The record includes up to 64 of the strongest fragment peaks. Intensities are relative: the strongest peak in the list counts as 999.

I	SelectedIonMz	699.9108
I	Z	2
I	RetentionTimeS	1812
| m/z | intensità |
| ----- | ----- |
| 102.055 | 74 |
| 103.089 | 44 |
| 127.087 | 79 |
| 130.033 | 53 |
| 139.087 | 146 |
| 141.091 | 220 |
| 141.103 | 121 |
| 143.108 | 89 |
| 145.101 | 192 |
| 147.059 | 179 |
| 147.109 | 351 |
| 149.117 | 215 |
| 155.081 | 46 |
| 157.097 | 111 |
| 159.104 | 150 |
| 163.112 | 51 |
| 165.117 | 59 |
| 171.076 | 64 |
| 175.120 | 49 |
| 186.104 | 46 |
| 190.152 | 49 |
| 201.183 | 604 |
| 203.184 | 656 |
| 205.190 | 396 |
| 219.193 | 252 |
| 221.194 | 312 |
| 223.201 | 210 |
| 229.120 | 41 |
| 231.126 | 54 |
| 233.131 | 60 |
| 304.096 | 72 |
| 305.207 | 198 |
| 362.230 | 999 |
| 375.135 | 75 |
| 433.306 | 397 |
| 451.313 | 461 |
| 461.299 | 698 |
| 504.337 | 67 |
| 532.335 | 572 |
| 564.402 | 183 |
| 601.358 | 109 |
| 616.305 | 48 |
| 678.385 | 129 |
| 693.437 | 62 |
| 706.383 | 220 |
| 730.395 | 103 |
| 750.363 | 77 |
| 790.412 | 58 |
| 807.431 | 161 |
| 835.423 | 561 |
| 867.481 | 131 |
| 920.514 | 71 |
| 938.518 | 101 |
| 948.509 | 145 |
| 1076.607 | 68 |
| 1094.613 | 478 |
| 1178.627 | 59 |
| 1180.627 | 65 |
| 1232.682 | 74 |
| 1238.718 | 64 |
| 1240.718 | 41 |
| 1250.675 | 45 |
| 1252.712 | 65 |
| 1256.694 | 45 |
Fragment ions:
362.230  b(1)
461.299  b(2)
532.335  b(3)
835.423  b(5)
451.313  y(1)
433.306  a(2)
706.383  b(4)
305.207  intact tag
564.402  y(2)
807.431  a(5)
948.509  b(6)
867.481  y(4)
678.385  a(4)
938.518  y(5)
102.055  imm(E)
920.514  y(5)-H2O
504.337  a(3)
693.437  y(3)
Best match: [iTRAQ8plex]-GVAC[Propionamide]EIK[iTRAQ8plex] (prob. 90%)
Mods: an iTRAQ 8-plex tag on the N-terminus, propionamide on C4 and an iTRAQ 8-plex tag on K7; Calculated monoisotopic mass: 1397.8162 Da; Error: -6.5 ppm; Share of listed intensity explained: 45%; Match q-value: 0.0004; Precursor neutral mass: 1397.807 Da; Stretches of unproven order: none

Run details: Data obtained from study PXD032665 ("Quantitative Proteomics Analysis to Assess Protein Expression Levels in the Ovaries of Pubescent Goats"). This one is from Capra hircus. Experimental condition: strain: Anhui white goat; material: ovary; itraq mix: prepubertal and pubertal ovaries. The proteins were cleaved with trypsin. Data were collected on Q Exactive HF.